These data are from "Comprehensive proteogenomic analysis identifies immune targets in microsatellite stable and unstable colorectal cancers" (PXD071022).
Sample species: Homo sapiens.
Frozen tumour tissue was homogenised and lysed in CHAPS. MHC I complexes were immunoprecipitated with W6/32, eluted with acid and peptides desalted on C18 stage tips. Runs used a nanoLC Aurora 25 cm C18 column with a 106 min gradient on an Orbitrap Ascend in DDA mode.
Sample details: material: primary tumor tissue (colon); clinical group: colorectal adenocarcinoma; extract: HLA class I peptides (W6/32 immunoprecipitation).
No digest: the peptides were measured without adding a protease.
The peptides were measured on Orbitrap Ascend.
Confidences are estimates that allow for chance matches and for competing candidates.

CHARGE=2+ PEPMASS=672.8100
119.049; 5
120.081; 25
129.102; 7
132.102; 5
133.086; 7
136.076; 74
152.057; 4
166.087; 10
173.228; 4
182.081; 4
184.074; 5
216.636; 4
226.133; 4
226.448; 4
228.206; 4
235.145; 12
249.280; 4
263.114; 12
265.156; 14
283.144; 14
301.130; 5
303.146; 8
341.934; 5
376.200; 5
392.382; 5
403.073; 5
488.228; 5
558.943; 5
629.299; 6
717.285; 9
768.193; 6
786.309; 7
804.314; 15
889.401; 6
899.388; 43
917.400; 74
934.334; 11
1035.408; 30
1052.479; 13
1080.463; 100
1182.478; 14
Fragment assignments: 166.087 [y1]; 265.156 [y2]; 301.130 [b2]; 717.285 [b6]; 804.314 [b7]; 917.400 [b8]; 1080.463 [b9]; 786.309 [b7-18]; 899.388 [b8-18]; 889.401 [a8]; 120.081 [imm F]; 136.076 [imm Y]
Peptide matches:
1) YHEATDSLYVF | 0.99
Chemical formula: C63H85N13O20
Source protein: Multiple epidermal growth factor-like domains protein 8 (MEGF8, Q7Z7M0)
Location: 1679-1689
Taxon: Homo sapiens
Observed mass: 1343.605 Da
Order taken from the database: Y1-H2, E3-D6